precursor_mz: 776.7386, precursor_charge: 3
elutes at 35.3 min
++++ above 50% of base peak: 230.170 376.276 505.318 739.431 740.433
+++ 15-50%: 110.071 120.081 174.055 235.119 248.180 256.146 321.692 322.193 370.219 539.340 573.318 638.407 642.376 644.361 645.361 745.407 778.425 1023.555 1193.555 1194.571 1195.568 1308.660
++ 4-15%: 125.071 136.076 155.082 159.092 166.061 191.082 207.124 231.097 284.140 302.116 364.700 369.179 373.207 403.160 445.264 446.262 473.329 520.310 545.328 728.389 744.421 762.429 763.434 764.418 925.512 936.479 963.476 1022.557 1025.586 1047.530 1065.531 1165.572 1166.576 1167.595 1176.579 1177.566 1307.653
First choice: [TMT6plex]-SGAQATW[Dioxidation]TELPWPHEK[TMT6plex] - highly likely
Mods: a TMT 6/10/11-plex tag on the N-terminus, dioxidation on W7 and a TMT 6/10/11-plex tag on K16
Molecular formula: C100[13C]8H160N24[15N]2O31
Calculated mass: 2327.1952 Da
Backbone bonds with an ion: 12 of 15
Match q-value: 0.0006
Source protein: Hemopexin (HPX, P02790)
Species: Homo sapiens
Observed mass: 2327.194 Da
Stretches of unproven order: S1-A3, T8-E9
Interpreted peaks:
ion	m/z
y4	739.431
y1	376.276
whole tag	230.170
y2	505.318
imm H	110.071
b5	644.361
b4	573.318
y3	642.376
b6	745.407
y4^2	370.219
y3^2	321.692
b9	1193.555
y6	1022.557
b3	445.264
b7	963.476
imm W	159.092
a9 isotope	1166.576
a4	545.328
y5	925.512
a9	1165.572
b6-NH3	728.389

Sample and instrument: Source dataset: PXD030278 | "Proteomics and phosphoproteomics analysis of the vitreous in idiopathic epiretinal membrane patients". Source species: Homo sapiens. Vitreous lysed with protease and phosphatase inhibitors, acetone-precipitated, trypsin-digested, TMT-labelled, high-pH RP fractionated into 9 fractions, IMAC phosphopeptide enrichment; nanoLC-MS/MS on Orbitrap Exploris 480 with FAIMS, DDA HCD. Sample details: material: vitreous humor. Protease used: trypsin. Instrument used: Orbitrap Exploris 480. Fragmentation used: HCD.